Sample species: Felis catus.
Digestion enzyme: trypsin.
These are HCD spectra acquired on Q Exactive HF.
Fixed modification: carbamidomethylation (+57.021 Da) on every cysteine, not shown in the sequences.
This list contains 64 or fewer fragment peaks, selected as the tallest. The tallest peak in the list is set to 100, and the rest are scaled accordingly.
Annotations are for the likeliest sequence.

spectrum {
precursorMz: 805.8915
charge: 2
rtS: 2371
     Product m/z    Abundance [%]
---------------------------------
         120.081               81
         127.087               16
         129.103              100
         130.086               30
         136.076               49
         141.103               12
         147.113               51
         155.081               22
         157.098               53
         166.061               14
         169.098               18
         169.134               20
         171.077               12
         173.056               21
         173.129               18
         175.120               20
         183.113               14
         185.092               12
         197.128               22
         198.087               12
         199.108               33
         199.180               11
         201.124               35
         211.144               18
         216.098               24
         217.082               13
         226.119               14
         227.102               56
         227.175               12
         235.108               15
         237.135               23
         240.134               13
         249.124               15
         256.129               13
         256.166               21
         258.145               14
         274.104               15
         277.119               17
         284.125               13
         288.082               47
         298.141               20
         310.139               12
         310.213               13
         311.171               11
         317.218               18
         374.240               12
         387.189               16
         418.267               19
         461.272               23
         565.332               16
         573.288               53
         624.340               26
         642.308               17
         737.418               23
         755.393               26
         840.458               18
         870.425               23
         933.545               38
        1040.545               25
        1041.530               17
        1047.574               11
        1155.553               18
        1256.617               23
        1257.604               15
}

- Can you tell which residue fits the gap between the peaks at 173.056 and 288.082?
  The distance between the peaks is 115.026, which fits the residue mass of aspartate (D), 115.027.

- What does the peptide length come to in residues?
  It contains 15 residues.

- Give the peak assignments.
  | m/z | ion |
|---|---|
| 147.113 | y1 +K |
| 317.218 | y3 +AV |
| 374.240 | y4 +G |
| 461.272 | y5 +S |
| 624.340 | y6 +Y |
| 737.418 | y7 +L |
| 933.545 | y9 +PV |
| 1047.574 | y10 +N |
| 173.056 | b2 +DG |
| 288.082 | b3 +D |
| 129.103 | y1-H2O |
| 130.086 | y1-NH3 |
| 198.087 | internal SGA-H2O |
| 216.098 | internal SGA |
| 310.213 | internal PVL |
| 311.171 | internal NPV |
| 120.081 | immonium F |
| 136.076 | immonium Y |

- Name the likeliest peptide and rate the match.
  DGDFENPVLYSGAVK
Probability: 99%